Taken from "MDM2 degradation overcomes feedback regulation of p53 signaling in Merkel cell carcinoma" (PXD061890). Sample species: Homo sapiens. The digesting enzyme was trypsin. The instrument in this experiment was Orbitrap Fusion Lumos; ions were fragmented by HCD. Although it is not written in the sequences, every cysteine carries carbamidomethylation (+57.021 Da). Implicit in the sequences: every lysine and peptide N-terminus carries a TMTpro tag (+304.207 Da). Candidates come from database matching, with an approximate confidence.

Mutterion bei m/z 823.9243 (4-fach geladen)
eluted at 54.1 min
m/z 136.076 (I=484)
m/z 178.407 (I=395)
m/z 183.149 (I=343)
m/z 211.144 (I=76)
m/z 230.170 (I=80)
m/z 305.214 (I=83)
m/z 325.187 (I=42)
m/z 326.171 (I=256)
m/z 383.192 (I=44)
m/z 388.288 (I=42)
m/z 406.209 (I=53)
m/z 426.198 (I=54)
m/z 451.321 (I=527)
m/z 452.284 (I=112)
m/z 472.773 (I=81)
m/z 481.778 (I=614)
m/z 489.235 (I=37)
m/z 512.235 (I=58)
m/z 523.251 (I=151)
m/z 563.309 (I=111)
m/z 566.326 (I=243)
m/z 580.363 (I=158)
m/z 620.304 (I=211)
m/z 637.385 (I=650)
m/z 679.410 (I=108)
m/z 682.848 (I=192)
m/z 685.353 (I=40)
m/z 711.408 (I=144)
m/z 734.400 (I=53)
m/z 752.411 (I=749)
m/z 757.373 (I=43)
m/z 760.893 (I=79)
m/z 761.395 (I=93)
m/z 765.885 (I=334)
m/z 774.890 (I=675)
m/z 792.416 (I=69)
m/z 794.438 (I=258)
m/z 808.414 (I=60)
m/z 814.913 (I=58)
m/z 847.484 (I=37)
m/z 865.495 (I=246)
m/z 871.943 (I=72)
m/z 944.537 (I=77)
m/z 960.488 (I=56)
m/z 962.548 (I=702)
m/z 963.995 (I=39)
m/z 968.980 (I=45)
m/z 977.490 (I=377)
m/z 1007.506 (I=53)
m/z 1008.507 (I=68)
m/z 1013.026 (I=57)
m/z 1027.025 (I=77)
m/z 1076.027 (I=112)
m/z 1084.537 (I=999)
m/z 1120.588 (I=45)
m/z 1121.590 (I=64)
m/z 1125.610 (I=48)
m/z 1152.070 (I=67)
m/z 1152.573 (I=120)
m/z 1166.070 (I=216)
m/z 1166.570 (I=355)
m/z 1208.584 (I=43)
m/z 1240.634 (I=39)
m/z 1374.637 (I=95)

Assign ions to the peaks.
y1 +K (451.321) | y2 +E (580.363) | y3 +G (637.385) | y4 +D (752.411) | y5 +L (865.495) | y6 +P (962.548) | y6(2+) (481.778) | y7 +Y (1125.610) | y7(2+) (563.309) | y8 +D (1240.634) | b1 +F (452.284) | b2 +N (566.326) | b3 +I (679.410) | b4 +D (794.438) | b8 (1208.584) | b9(2+) +R (682.848) | b11(2+) +PS (774.890) | b13(2+) +PP (871.943) | b15(2+) +PN (977.490) | b16(2+) +V (1027.025) | b17(2+) +D (1084.537) | b18(2+) +Y (1166.070) | y4-H2O (734.400) | y5-H2O (847.484) | y6-H2O (944.537) | y6-H2O(2+) (472.773) | b11-H2O(2+) (765.885) | b15-NH3(2+) (968.980) | b17-NH3(2+) (1076.027) | int PL-CO (183.149) | int PL (211.144) | int PLD (326.171) | int PLDG (383.192) | int PPPN (406.209) | int PNVD (426.198) | int DYPL (489.235) | int PLDGE (512.235) | int PPNVD (523.251) | int PPPNVD (620.304) | imm(Y) (136.076) | whole tag (305.214) | b18(2+) iso1 (1166.570)

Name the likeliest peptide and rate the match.
FNIDGNNERPSPPPNVDYPLDGEK
How sure: high

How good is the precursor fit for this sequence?
The error is +0.7 ppm, given a calculated m/z of 823.9237.

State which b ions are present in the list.
b1, b2, b3, b4, b8, b9, b11, b13, b15, b16, b17 and b18.